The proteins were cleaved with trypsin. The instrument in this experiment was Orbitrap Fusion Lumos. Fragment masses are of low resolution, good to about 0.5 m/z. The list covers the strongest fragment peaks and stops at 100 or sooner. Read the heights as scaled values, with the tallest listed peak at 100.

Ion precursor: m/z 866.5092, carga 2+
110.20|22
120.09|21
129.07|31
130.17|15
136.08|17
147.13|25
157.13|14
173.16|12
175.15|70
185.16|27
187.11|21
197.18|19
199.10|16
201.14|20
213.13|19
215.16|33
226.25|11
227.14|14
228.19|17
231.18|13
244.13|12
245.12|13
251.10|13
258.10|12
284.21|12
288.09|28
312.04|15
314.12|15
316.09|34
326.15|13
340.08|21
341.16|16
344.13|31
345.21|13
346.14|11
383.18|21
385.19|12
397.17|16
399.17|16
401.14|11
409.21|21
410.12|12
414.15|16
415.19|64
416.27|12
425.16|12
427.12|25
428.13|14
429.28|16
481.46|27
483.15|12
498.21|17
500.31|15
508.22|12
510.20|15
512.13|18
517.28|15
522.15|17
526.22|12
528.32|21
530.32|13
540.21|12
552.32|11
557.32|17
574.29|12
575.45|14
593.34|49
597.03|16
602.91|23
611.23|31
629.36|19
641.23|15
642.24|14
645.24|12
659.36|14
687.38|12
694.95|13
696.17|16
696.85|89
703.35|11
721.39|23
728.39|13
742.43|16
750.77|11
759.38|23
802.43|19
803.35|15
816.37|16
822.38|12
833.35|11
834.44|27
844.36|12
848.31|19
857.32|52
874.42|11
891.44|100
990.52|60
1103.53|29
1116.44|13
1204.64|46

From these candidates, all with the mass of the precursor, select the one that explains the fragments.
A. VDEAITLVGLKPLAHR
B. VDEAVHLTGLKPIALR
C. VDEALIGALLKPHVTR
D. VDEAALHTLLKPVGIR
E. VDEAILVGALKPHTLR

Candidate A: VDEAITLVGLKPLAHR.

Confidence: 0.99
Labelled peaks: 891.44 y8; 175.15 y1; 415.19 b4; 990.52 y9; 857.32 prec-18(2+); 593.34 y5; 1204.64 y11; 316.09 a3; 215.16 b2; 611.23 b6-18; 344.13 b3; 1103.53 y10; 834.44 y7; 721.39 y6; 110.20 imm(H); 528.32 b5; 187.11 a2; 383.18 y3; 629.36 b6; 197.18 b2-18; 397.17 b4-18; 742.43 b7; 500.31 a5; 312.04 y2; 510.20 b5-18; 157.13 y1-18; 326.15 b3-18; 416.27 b4 M+1; 703.35 y6-18